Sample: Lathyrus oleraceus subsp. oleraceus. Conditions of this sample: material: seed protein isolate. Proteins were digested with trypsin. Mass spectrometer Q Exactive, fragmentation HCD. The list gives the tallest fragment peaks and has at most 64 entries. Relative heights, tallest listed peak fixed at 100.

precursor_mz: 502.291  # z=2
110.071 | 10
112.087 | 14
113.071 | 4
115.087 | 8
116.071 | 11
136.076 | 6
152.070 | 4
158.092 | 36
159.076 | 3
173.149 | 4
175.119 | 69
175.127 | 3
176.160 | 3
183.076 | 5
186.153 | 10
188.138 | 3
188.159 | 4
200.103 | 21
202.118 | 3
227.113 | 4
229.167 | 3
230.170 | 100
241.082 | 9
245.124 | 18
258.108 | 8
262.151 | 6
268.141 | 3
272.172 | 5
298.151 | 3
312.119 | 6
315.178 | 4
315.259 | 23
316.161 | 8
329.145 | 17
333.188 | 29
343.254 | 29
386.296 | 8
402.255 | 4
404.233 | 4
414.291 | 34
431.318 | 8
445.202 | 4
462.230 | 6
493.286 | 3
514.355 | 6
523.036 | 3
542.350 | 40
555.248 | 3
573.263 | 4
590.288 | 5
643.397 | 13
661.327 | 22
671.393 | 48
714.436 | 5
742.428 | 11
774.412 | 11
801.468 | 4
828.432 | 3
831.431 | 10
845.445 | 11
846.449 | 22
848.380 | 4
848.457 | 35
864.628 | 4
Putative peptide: (tmt)-LAQEASR (0.99)
PTMs: a TMT 6/10/11-plex tag on the N-terminus; Matched intensity: 71%; Cleavages seen: 6 of 6; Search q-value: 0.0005; Protein match: Histone H2B (KIW84_061831, A0A9D4W4U6); Location: 127-133; Precursor neutral mass: 1002.567 Da
Peak assignments:
imm. R-NH3 112.087
y1-NH3 158.092
int AS 159.076
y1 175.119
int AQ 200.103
tag ion 230.170
y2-NH3 245.124
int QE 258.108
y2 262.151
y3-H2O 315.178
a1 315.259
y3-NH3 316.161
int AQE 329.145
y3 333.188
b1 343.254
a2 386.296
b2 414.291
y4-NH3 445.202
y4 462.230
parent-H2O++ 493.286
a3 514.355
b3 542.350
y5-NH3 573.263
y5 590.288
a4 643.397
y6 661.327
b4 671.393
a5 714.436
b5 742.428